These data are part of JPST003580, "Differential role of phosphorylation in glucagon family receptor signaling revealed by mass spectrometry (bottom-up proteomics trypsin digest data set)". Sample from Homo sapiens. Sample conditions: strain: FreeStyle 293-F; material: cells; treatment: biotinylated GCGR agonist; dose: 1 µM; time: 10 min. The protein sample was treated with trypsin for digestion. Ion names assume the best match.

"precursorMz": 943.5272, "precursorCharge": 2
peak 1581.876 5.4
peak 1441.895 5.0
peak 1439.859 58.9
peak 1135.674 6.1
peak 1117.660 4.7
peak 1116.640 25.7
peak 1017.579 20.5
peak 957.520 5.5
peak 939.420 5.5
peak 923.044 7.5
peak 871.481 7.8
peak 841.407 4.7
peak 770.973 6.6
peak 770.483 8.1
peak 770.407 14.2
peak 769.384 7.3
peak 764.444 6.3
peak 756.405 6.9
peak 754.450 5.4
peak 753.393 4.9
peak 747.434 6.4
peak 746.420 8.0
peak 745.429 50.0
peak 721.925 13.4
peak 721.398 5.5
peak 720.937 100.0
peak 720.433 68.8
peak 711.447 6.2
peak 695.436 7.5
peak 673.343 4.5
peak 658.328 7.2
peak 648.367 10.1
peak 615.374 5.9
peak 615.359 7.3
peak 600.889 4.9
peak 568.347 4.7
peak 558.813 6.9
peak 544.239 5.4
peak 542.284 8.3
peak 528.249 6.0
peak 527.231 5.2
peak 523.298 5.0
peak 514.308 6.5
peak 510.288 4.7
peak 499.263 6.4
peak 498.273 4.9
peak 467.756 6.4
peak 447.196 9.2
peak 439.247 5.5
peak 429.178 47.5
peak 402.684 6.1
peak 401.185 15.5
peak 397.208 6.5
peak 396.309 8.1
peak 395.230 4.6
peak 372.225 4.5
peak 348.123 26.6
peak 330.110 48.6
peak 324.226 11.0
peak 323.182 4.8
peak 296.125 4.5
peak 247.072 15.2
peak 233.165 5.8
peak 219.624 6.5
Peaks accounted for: 648.367 [y6]; 745.429 [y7]; 1017.579 [y9]; 1116.640 [y10]; 558.813 [y10²⁺]; 615.359 [y11²⁺]; 1439.859 [y13]; 720.433 [y13²⁺]; 247.072 [b2]; 348.123 [b3]; 447.196 [b4]; 544.239 [b5]; 770.407 [b7]; 1581.876 [b14]; 330.110 [b3-H2O]; 429.178 [b4-H2O]; 324.226 [int. PIL]; 372.225 [int. VSK[+57.0215]]; 720.937 [y13²⁺ isotope]
Candidate sequences: {"DMTVPILVSK[+57.0215]PPVFTGK": "likely"}
Precursor neutral mass: 1885.040 Da